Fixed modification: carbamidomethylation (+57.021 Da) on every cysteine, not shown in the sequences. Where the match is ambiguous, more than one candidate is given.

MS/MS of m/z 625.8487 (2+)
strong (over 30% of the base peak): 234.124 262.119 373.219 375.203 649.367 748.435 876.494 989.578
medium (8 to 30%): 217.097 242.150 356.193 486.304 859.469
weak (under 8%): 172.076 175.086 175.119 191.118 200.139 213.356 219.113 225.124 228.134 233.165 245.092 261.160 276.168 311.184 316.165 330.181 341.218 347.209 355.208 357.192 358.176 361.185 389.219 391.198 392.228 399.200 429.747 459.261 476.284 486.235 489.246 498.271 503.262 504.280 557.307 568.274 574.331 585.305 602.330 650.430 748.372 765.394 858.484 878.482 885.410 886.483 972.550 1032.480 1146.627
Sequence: NFIQVYIPTR, 99%
Modified residues: none; Mass error: +0.8 ppm
Assigned peaks: 175.119 -> y1 | 200.139 -> internal-QV-CO | 228.134 -> internal-QV | 233.165 -> internal-FI-CO | 234.124 -> a2 | 242.150 -> internal-IQ | 245.092 -> b2-NH3 | 261.160 -> internal-FI | 262.119 -> b2 | 276.168 -> y2 | 341.218 -> internal-IQV | 347.209 -> a3 | 355.208 -> y3-H2O | 356.193 -> y3-NH3 | 357.192 -> b3-H2O | 358.176 -> b3-NH3 | 373.219 -> y3 | 375.203 -> b3 | 389.219 -> internal-FIQ | 391.198 -> internal-QVY | 429.747 -> y7-H2O(2+) | 486.235 -> b4-NH3 | 486.304 -> y4 | 503.262 -> b4 | 504.280 -> internal-IQVY | 574.331 -> a5 | 585.305 -> b5-NH3 | 602.330 -> b5 | 649.367 -> y5 | 748.372 -> b6-NH3 | 748.435 -> y6 | 765.394 -> b6 | 858.484 -> y7-H2O | 859.469 -> y7-NH3 | 876.494 -> y7 | 878.482 -> b7 | 972.550 -> y8-NH3 | 989.578 -> y8

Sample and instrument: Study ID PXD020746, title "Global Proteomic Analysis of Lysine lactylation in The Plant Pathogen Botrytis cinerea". Conditions of this sample: organism: Botrytis cinerea; strain: B05.10; material: mycelium; genotype: wild type; medium: YEPD; extract: anti-lactyllysine enriched tryptic peptides. Proteins were proteolysed with trypsin. Data were collected with HCD fragmentation on Q Exactive HF.